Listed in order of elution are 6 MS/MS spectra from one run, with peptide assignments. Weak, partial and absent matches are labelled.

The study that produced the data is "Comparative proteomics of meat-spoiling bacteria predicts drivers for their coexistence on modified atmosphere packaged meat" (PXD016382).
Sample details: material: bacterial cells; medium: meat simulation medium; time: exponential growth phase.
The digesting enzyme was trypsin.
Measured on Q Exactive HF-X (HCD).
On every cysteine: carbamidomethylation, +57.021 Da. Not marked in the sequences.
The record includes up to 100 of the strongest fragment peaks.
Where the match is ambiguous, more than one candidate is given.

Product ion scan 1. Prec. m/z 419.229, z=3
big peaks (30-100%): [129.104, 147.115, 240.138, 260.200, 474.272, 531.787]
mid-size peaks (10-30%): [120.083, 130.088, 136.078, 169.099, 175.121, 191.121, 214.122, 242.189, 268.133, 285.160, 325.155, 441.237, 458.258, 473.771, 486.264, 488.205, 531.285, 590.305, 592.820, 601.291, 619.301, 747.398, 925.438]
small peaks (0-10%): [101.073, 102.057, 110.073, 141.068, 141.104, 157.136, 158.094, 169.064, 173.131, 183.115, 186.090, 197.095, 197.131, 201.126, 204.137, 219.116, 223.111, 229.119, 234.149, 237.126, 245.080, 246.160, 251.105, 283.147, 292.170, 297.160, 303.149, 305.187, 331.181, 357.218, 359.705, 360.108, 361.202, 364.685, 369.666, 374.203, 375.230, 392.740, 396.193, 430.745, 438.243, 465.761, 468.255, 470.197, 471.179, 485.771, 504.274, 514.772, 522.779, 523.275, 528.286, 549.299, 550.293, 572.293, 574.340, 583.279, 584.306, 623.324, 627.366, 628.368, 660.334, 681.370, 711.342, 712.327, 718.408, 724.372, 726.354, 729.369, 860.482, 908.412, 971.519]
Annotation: [(102.057, "immonium E"), (129.104, "y1-H2O"), (130.088, "y1-NH3"), (147.115, "y1"), (158.094, "a2"), (169.064, "b2-NH3"), (186.090, "b2"), (242.189, "y2-H2O"), (260.200, "y2"), (268.133, "b3-NH3"), (285.160, "b3"), (325.155, "int NVQ(-nh3)"), (357.218, "y3-H2O"), (360.108, "int DED"), (374.203, "y6++"), (375.230, "y3"), (396.193, "b4"), (430.745, "y7++"), (438.243, "int NVQ(-nh3)I"), (468.255, "int Q(-nh3)IKD"), (486.264, "y8++"), (488.205, "int KDED"), (504.274, "y4"), (584.306, "y10-NH3++"), (592.820, "y10++"), (601.291, "y5-H2O"), (619.301, "y5"), (747.398, "y6"), (860.482, "y7"), (971.519, "y8")]
Ranking:
- ANVQ(-nh3)IKDEDLK, low
- AN(-nh3)VQIKDEDLK, very low
Source protein: Foldase protein PrsA (prsA, A0AAW9K2S6)
Precursor neutral mass: 1254.665 Da

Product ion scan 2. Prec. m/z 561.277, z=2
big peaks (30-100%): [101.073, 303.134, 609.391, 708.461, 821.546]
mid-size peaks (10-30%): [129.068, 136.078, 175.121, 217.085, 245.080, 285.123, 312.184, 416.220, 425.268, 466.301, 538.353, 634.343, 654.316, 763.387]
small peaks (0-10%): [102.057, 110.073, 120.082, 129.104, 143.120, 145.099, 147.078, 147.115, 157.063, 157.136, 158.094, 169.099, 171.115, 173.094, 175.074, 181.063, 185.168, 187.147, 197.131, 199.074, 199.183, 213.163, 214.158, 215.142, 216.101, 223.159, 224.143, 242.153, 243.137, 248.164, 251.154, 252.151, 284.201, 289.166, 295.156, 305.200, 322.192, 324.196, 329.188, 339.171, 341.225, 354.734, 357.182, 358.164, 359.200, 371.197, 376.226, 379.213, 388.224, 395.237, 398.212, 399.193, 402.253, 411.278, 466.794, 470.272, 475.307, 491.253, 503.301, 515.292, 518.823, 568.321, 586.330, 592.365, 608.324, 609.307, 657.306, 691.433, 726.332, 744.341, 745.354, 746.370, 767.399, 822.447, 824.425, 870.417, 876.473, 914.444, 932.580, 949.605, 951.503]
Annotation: [(102.057, "immonium E"), (158.094, "y1-NH3"), (175.121, "y1"), (217.085, "a2"), (245.080, "b2"), (252.151, "y4++"), (289.166, "y2"), (358.164, "b3"), (402.253, "y3"), (503.301, "y4"), (634.343, "y5"), (763.387, "y6"), (876.473, "y7")]
Ranking:
- DEIEMTINR as its M+1 isotope, high
Calculated mass: 1119.5230 Da
Cleavages seen: 7 of 8
Source protein: Glycosyltransferase family 4 protein (RAK27_07430, A0AAW9JV64)
Precursor neutral mass: 1120.539 Da (M+1 peak)

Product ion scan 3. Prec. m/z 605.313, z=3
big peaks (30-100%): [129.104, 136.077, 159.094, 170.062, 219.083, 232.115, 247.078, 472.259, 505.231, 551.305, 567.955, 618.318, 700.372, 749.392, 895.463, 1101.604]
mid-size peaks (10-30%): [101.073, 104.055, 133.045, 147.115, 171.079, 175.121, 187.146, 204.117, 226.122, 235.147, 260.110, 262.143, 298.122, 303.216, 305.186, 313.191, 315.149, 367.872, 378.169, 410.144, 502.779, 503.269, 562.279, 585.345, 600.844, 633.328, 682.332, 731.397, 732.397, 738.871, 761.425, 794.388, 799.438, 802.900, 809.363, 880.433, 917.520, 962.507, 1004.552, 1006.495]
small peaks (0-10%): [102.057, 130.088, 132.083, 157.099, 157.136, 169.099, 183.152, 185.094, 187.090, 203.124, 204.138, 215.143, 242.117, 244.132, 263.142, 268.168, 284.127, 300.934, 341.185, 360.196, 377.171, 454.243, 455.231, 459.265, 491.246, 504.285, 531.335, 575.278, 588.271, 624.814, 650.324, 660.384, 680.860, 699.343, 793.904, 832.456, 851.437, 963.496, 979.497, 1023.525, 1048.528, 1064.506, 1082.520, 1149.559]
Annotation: [(129.104, "y1-H2O"), (130.088, "y1-NH3"), (136.077, "immonium Y"), (147.115, "y1"), (226.122, "b2-H2O"), (244.132, "b2"), (262.143, "y2"), (377.171, "y3"), (505.231, "y5"), (618.318, "y6"), (731.397, "y7"), (732.397, "y7 iso1"), (832.456, "y8"), (1064.506, "b10-H2O"), (1082.520, "b10")]
Ranking:
- DKTIYSDGTTILGADDK as its M+1 isotope, fairly high
Calculated mass: 1811.8789 Da
Cleavages seen: 8 of 16
Source protein: M20/M25/M40 family metallo-hydrolase (RAK27_06580, A0AAW9K1W3)
Precursor neutral mass: 1812.917 Da (M+1 peak)

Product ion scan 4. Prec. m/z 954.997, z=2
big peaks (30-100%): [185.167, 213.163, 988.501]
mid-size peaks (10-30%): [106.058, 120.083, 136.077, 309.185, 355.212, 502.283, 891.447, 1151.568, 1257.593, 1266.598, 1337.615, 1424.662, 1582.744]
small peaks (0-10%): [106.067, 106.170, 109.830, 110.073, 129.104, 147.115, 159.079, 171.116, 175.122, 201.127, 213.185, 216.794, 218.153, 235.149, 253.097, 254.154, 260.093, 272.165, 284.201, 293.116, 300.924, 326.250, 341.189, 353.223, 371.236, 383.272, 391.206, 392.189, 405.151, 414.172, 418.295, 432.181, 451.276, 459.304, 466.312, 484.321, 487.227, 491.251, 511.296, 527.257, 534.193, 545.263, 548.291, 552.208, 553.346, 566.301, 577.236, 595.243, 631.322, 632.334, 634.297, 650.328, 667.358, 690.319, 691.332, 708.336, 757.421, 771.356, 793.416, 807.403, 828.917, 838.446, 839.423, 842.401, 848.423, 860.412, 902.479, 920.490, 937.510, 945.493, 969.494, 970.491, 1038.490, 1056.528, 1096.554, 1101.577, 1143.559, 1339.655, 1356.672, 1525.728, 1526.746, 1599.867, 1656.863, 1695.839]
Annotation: [(110.073, "immonium H"), (120.083, "immonium F"), (129.104, "y1-H2O"), (136.077, "immonium Y"), (147.115, "y1"), (159.079, "int GT"), (171.116, "int IG"), (185.167, "a2"), (201.127, "y2-NH3"), (213.163, "b2"), (218.153, "y2"), (254.154, "int IGT-H2O"), (272.165, "int IGT"), (293.116, "int YE"), (326.250, "b3"), (355.212, "y3"), (371.236, "int VIGT"), (383.272, "b4"), (466.312, "b5-H2O"), (484.321, "b5"), (487.227, "int PPYE"), (502.283, "y4"), (553.346, "b6-H2O"), (631.322, "y5"), (634.297, "int PPYEF"), (757.421, "b8"), (771.356, "int PPYEFH"), (839.423, "y15-H2O++"), (848.423, "y15++"), (891.447, "y7"), (902.479, "b9-H2O"), (920.490, "b9"), (945.493, "parent-H2O++"), (970.491, "y8-H2O"), (988.501, "y8"), (1151.568, "y9"), (1266.598, "y10"), (1337.615, "y11"), (1424.662, "y12"), (1525.728, "y13"), (1582.744, "y14"), (1695.839, "y15")]
Ranking:
- LVIGTSADYPPYEFHAK as its M+1 isotope, high
Calculated mass: 1906.9465 Da
Cleavages seen: 14 of 16
Precursor neutral mass: 1907.979 Da (M+1 peak)

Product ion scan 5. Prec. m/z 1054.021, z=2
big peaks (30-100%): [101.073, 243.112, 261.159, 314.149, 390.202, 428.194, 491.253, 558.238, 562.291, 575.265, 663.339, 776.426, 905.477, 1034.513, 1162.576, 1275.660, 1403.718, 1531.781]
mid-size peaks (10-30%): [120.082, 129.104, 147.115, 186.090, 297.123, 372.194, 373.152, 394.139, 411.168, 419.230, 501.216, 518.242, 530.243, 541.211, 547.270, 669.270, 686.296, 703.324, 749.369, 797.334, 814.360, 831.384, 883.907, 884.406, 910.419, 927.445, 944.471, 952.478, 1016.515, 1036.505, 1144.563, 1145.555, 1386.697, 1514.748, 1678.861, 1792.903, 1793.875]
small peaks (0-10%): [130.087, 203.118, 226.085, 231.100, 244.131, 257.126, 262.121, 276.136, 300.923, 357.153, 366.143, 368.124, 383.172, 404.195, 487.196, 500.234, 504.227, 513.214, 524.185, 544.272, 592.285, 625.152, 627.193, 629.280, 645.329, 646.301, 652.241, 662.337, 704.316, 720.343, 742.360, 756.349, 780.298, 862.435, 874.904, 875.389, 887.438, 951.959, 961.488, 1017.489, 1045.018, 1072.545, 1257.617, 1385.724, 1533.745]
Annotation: [(101.073, "immonium Q"), (120.082, "immonium F"), (129.104, "y1-H2O"), (130.087, "y1-NH3"), (147.115, "y1"), (186.090, "b2"), (231.100, "int TE"), (243.112, "int NQ"), (244.131, "y2-NH3"), (257.126, "int QQ"), (261.159, "y2"), (262.121, "int NF"), (276.136, "int FQ"), (297.123, "b3-NH3"), (314.149, "b3"), (372.194, "y3-H2O"), (390.202, "y3"), (404.195, "int FQQ"), (411.168, "b4-NH3"), (428.194, "b4"), (491.253, "y4"), (504.227, "int NQNF"), (518.242, "int QNFQ"), (547.270, "a5"), (558.238, "b5-NH3"), (562.291, "y5"), (575.265, "b5"), (645.329, "y6-H2O"), (663.339, "y6"), (686.296, "b6-NH3"), (703.324, "b6"), (776.426, "y7"), (814.360, "b7-NH3"), (831.384, "b7"), (905.477, "y8"), (927.445, "b8-NH3"), (944.471, "b8"), (1017.489, "y9-NH3"), (1034.513, "y9"), (1045.018, "parent-NH3++"), (1144.563, "y10-H2O"), (1145.555, "y10-NH3"), (1162.576, "y10"), (1275.660, "y11"), (1386.697, "y12-NH3"), (1403.718, "y12"), (1514.748, "y13-NH3"), (1531.781, "y13"), (1678.861, "y14"), (1792.903, "y15")]
Ranking:
- ANQNFQQLQEELTATENK as its M+1 isotope, high
Calculated mass: 2105.0025 Da
Cleavages seen: 16 of 17
Source protein: LemA family protein (RAK27_03005, A0AAW9JZN5)
Precursor neutral mass: 2106.027 Da (M+1 peak)

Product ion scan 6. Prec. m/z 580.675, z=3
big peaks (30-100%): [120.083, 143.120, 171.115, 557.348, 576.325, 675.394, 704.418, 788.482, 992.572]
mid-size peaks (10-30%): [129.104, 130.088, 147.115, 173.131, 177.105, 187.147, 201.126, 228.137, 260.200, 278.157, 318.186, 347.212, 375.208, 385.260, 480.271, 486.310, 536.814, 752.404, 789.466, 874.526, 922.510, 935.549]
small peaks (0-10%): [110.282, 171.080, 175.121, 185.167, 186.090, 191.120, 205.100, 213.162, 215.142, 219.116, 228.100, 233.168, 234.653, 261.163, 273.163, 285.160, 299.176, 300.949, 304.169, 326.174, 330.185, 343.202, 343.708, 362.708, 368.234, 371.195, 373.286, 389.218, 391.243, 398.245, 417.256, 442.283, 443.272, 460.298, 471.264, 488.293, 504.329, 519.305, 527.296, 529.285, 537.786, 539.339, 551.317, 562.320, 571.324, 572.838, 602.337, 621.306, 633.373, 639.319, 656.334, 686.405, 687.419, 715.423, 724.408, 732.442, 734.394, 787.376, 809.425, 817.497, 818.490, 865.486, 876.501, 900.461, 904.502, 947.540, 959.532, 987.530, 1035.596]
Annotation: [(120.083, "immonium F"), (175.121, "y1"), (187.147, "a2"), (215.142, "b2"), (234.653, "y4-H2O++"), (318.186, "int GLF"), (343.708, "y6-H2O++"), (368.234, "y3-NH3"), (385.260, "y3"), (486.310, "y4"), (539.339, "y5-H2O"), (557.348, "y5"), (621.306, "b6-H2O"), (639.319, "b6"), (686.405, "y6-H2O"), (704.418, "y6"), (724.408, "a7"), (734.394, "b7-H2O"), (752.404, "b7"), (817.497, "y7"), (865.486, "b8"), (874.526, "y8"), (904.502, "b9-H2O"), (922.510, "b9"), (1035.596, "b10")]
Ranking:
- ITGHTELIGLFATPIR as its M+1 isotope, high
Calculated mass: 1737.9778 Da
Cleavages seen: 10 of 15
Source protein: Shikimate dehydrogenase (NADP(+)) (aroE, A0AAW9JZ82)
Precursor neutral mass: 1739.003 Da (M+1 peak)